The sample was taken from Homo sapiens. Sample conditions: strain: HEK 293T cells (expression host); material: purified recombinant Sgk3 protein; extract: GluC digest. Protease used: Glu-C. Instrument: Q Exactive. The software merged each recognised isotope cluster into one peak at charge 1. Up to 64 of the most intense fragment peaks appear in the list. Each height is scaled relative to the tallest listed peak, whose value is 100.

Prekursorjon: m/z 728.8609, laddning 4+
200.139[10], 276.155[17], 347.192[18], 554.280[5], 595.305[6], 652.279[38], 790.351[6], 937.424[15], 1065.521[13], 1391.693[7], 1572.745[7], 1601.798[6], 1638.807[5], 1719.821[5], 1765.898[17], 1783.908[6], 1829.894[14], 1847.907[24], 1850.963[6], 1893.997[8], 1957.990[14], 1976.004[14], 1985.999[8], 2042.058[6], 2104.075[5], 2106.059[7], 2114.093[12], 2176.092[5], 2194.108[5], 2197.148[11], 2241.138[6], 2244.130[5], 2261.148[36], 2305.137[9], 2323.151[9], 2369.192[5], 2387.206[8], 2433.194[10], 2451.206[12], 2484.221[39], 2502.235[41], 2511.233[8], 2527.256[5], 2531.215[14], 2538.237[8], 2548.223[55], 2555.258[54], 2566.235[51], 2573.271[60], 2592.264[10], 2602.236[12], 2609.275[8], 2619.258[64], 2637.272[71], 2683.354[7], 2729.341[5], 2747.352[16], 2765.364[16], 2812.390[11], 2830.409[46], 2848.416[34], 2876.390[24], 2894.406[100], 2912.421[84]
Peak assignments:
- 200.14: AK internal
- 276.16: y(2)
- 347.19: y(3)
- 652.28: b(5)
- 790.35: y(7)
- 937.42: y(8)
- 1065.52: y(9)
- 1572.75: b(12)
- 1719.82: b(13)
- 1783.91: b(14)-64
- 1829.89: b(14)-18
- 1847.91: b(14)
- 1957.99: b(15)-18
- 1976.00: b(15)
- 2106.06: b(16)-17
- 2176.09: b(17)-18
- 2194.11: b(17)
- 2197.15: y(18)-64
- 2244.13: y(18)-17
- 2261.15: y(18)
- 2305.14: b(18)-18
- 2323.15: b(18)
- 2387.21: b(19)-64
- 2433.19: b(19)-18
- 2451.21: b(19)
- 2502.24: b(20)-64
- 2538.24: a(20)
- 2548.22: b(20)-18
- 2566.24: b(20)
- 2573.27: b(21)-64
- 2609.28: a(21)
- 2619.26: b(21)-18
- 2637.27: b(21)
- 2747.35: b(22)-18
- 2765.36: b(22)
- 2912.42: p
Call: HNERDRRIYANM[+15.9949]FKKFAEQDAKE
Reliability: confident, 99%
Runners-up: -
PTMs: oxidation on M12
Intensity explained: 63%
Bond coverage: 12 of 22
Protein match: Peptidyl-prolyl cis-trans isomerase FKBP5 (FKBP5, Q13451)
Position in protein: 401-423
Protein's organism: Homo sapiens
Precursor neutral mass: 2911.414 Da